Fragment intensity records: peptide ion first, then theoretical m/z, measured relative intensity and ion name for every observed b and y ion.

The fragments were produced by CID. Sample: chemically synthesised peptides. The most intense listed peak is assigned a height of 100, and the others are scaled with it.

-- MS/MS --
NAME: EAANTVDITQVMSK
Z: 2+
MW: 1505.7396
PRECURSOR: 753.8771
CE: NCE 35
#mass/charge|Int. %|annotation
234.145|13|y2
272.124|8|b3
365.185|37|y3
386.167|11|b4
461.239|2|y8^2+
464.254|31|y4
487.215|16|b5
561.297|6|y10^2+
586.283|20|b6
592.312|29|y5
618.319|11|y11^2+
653.837|10|y12^2+
689.356|13|y13^2+
693.360|55|y6
701.310|37|b7
806.444|18|y7
814.394|12|b8
915.442|6|b9
921.471|100|y8
1020.539|40|y9
1043.500|8|b10
1121.587|18|y10
1142.569|10|b11
1235.630|6|y11
1273.609|5|b12
1306.667|3|y12
1360.641|2|b13
1377.704|1|y13

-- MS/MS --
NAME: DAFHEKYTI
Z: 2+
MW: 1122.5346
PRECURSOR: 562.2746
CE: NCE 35
#mass/charge|Int. %|annotation
187.071|7|b2
233.150|17|y2
327.179|1|y5^2+
334.140|3|b3
364.672|2|b6^2+
395.708|44|y6^2+
446.203|11|b7^2+
469.243|55|y7^2+
471.199|19|b4
496.727|100|b8^2+
504.761|41|y8^2+
524.308|12|y4
600.241|18|b5
653.350|27|y5
728.336|20|b6
790.409|33|y6
891.400|19|b7
937.478|5|y7
992.447|10|b8

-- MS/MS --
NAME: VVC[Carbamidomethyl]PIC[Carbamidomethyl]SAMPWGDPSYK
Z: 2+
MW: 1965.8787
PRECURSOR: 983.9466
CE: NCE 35
#mass/charge|Int. %|annotation
310.176|1|y2
359.175|7|b3
397.208|3|y3
456.228|1|b4
494.261|17|y4
569.312|4|b5
576.263|1|y10^2+
609.288|3|y5
666.309|7|y6
699.794|3|y12^2+
729.342|6|b6
756.336|3|y13^2+
804.863|18|y14^2+
816.374|5|b7
852.389|6|y7
884.878|100|y15^2+
887.411|14|b8
934.412|4|y16^2+
949.441|73|y8
1018.452|27|b9
1080.482|13|y9
1115.505|3|b10
1151.519|6|y10
1238.551|15|y11
1301.584|7|b11
1358.605|3|b12
1398.582|12|y12
1473.632|11|b13
1511.666|5|y13
1608.719|28|y14
1657.717|1|b15
1768.749|2|y15
1820.781|2|b16

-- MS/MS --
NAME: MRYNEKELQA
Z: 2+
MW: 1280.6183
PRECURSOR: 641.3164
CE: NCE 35
#mass/charge|Int. %|annotation
218.114|8|y2
288.149|12|b2
331.198|10|y3
347.652|2|b5^2+
411.700|3|b6^2+
416.214|1|y7^2+
451.212|4|b3
460.240|6|y4
476.221|15|b7^2+
497.746|2|y8^2+
532.763|30|b8^2+
565.255|35|b4
575.796|7|y9^2+
588.335|68|y5
596.793|100|b9^2+
694.298|55|b5
717.378|3|y6
822.393|45|b6
831.421|1|y7
951.435|39|b7
994.484|8|y8
1064.519|65|b8
1150.585|1|y9
1192.578|1|b9

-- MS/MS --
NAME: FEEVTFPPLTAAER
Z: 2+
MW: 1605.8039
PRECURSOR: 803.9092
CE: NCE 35
#mass/charge|Int. %|annotation
277.118|2|b2
304.162|1|y2
375.199|1|y3
379.214|1|y7^2+
406.161|4|b3
427.740|1|y8^2+
446.236|1|y4
501.274|1|y9^2+
505.229|5|b4
547.283|2|y5
551.798|1|y10^2+
601.332|1|y11^2+
606.277|6|b5
660.367|1|y6
665.854|2|y12^2+
730.375|1|y13^2+
753.345|34|b6
757.420|2|y7
850.398|1|b7
854.473|100|y8
947.451|1|b8
1001.541|17|y9
1060.535|2|b9
1102.589|16|y10
1161.583|1|b10
1201.658|3|y11
1232.620|1|b11
1303.657|1|b12
1330.700|1|y12
1432.699|1|b13

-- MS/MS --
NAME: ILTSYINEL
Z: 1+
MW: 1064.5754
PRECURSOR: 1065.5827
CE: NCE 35
#mass/charge|Int. %|annotation
328.223|2|b3
375.187|3|y3
415.255|1|b4
488.271|6|y4
578.318|30|b5
651.335|10|y5
691.403|44|b6
738.367|9|y6
805.445|19|b7
839.415|18|y7
934.488|100|b8
952.499|2|y8

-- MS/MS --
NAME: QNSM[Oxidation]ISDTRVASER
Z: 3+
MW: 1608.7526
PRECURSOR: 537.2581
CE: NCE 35
#mass/charge|Int. %|annotation
175.119|1|y1
196.100|1|y3^2+
231.619|1|y4^2+
243.109|1|b2
281.153|1|y5^2+
304.162|1|y2
330.141|1|b3
359.204|2|y6^2+
391.194|2|y3
409.728|100|y7^2+
462.231|4|y4
467.241|10|y8^2+
477.176|1|b4
510.757|90|y9^2+
525.238|9|b9^2+
561.299|3|y5
567.299|20|y10^2+
590.260|1|b5
610.290|1|b11^2+
640.817|5|y11^2+
677.292|1|b6
684.333|16|y12^2+
717.400|1|y6
718.328|1|b13^2+
741.354|3|y13^2+
792.319|5|b7
818.448|1|y7
1049.468|1|b9
1133.591|1|y10

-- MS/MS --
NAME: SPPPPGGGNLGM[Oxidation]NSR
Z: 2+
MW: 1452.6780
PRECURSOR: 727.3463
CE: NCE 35
#mass/charge|Int. %|annotation
262.151|1|y2
282.145|1|b3
376.194|1|y3
379.198|1|b4
404.193|1|y7^2+
461.214|1|y9^2+
476.250|1|b5
489.725|1|y10^2+
523.229|1|y4
533.272|1|b6
538.251|3|y11^2+
580.251|1|y5
586.777|5|y12^2+
590.293|1|b7
635.304|100|y13^2+
647.315|1|b8
683.830|4|y14^2+
693.335|1|y6
761.358|1|b9
807.378|1|y7
864.399|1|y8
874.442|1|b10
921.421|1|y9
931.463|1|b11
978.442|1|y10
1075.495|3|y11
1078.499|1|b12
1172.548|5|y12
1192.542|1|b13
1269.600|7|y13
1279.574|1|b14

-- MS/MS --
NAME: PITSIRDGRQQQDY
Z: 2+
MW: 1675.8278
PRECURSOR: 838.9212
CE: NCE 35
#mass/charge|Int. %|annotation
297.108|1|y2
312.192|1|b3
399.224|1|b4
425.167|1|y3
498.783|1|b9^2+
505.220|1|y8^2+
512.308|1|b5
553.225|1|y4
562.812|1|b10^2+
583.271|1|y9^2+
626.841|2|b11^2+
668.409|11|b6
681.284|1|y5
683.329|3|y11^2+
690.871|5|b12^2+
733.853|1|y12^2+
748.384|100|b13^2+
783.436|65|b7
790.395|1|y13^2+
894.406|57|y7
996.559|2|b9
1009.433|10|y8
1124.617|1|b10
1165.534|1|y9
1252.676|1|b11
1278.619|1|y10
1365.651|1|y11
1466.698|1|y12

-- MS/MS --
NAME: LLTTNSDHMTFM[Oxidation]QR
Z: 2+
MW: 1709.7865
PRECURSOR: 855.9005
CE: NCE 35
#mass/charge|Int. %|annotation
303.178|16|y2
328.223|17|b3
429.271|6|b4
441.719|3|b8^2+
450.213|25|y3
483.718|4|y7^2+
507.240|4|b9^2+
543.314|15|b5
557.763|3|b10^2+
597.281|29|y4
630.346|32|b6
631.298|18|b11^2+
641.769|18|y10^2+
692.293|65|y11^2+
698.329|74|y5
704.815|8|b12^2+
745.373|74|b7
768.845|6|b13^2+
799.359|26|y13^2+
829.370|100|y6
882.432|42|b8
966.428|67|y7
1013.472|54|b9
1081.455|34|y8
1114.520|17|b10
1168.487|57|y9
1282.530|16|y10
1383.578|32|y11
1484.626|18|y12
1536.682|7|b13

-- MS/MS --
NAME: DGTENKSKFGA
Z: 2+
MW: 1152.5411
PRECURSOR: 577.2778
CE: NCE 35
#mass/charge|Int. %|annotation
173.056|1|b2
274.103|2|b3
294.145|20|y3
319.187|1|y6^2+
323.146|1|b6^2+
376.208|5|y7^2+
403.146|5|b4
422.240|11|y4
430.709|3|b8^2+
440.730|6|y8^2+
491.254|19|y9^2+
504.243|72|b9^2+
509.272|24|y5
517.189|2|b5
519.764|100|y10^2+
532.754|33|b10^2+
637.367|11|y6
645.284|6|b6
732.316|9|b7
751.410|32|y7
860.411|30|b8
880.452|5|y8
981.500|1|y9
1038.521|1|y10

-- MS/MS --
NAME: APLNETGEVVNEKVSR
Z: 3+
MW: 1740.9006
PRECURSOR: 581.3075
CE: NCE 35
#mass/charge|Int. %|annotation
169.097|2|b2
175.119|1|y1
181.113|1|y3^2+
245.161|1|y4^2+
262.151|3|y2
282.181|4|b3
309.682|1|y5^2+
361.219|7|y3
366.704|7|y6^2+
396.224|4|b4
416.238|7|y7^2+
465.772|20|y8^2+
489.314|7|y4
525.267|17|b5
530.293|3|y9^2+
558.804|32|y10^2+
609.328|34|y11^2+
618.357|6|y5
626.314|2|b6
673.849|19|y12^2+
683.336|2|b7
691.352|1|b13^2+
730.871|100|y13^2+
732.400|27|y6
740.886|7|b14^2+
784.402|2|b15^2+
787.413|89|y14^2+
812.378|7|b8
831.468|7|y7
911.447|6|b9
930.537|3|y8
1010.515|2|b10
1059.579|1|y9
1116.601|2|y10
1124.558|1|b11
1217.648|1|y11
1253.601|1|b12
1346.691|1|y12
1381.696|1|b13
1460.734|1|y13

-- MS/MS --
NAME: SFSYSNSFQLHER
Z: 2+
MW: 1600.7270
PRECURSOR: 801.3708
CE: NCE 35
#mass/charge|Int. %|annotation
235.108|3|b2
304.162|25|y2
322.140|7|b3
415.219|1|y6^2+
441.220|50|y3
485.203|2|b4
515.757|4|y8^2+
554.305|52|y4
559.273|15|y9^2+
572.235|4|b5
640.805|39|y10^2+
682.363|44|y5
684.321|100|y11^2+
686.278|5|b6
757.855|11|y12^2+
773.310|21|b7
829.432|38|y6
916.464|45|y7
920.378|4|b8
1030.506|49|y8
1048.437|5|b9
1117.538|70|y9
1161.521|10|b10
1280.602|16|y10
1298.580|21|b11
1367.634|15|y11
1427.623|14|b12
1514.702|1|y12

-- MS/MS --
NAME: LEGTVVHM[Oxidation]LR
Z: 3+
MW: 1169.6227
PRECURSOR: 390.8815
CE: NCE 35
#mass/charge|Int. %|annotation
175.119|1|y1
218.123|1|y3^2+
243.134|13|b2
286.652|1|y4^2+
288.203|1|y2
300.155|1|b3
336.187|2|y5^2+
368.703|2|b7^2+
385.721|1|y6^2+
401.203|1|b4
435.238|1|y3
436.245|2|y7^2+
442.221|1|b8^2+
464.755|100|y8^2+
500.271|1|b5
529.277|24|y9^2+
572.297|2|y4
599.340|1|b6
671.366|1|y5
736.399|1|b7
770.434|1|y6
883.434|1|b8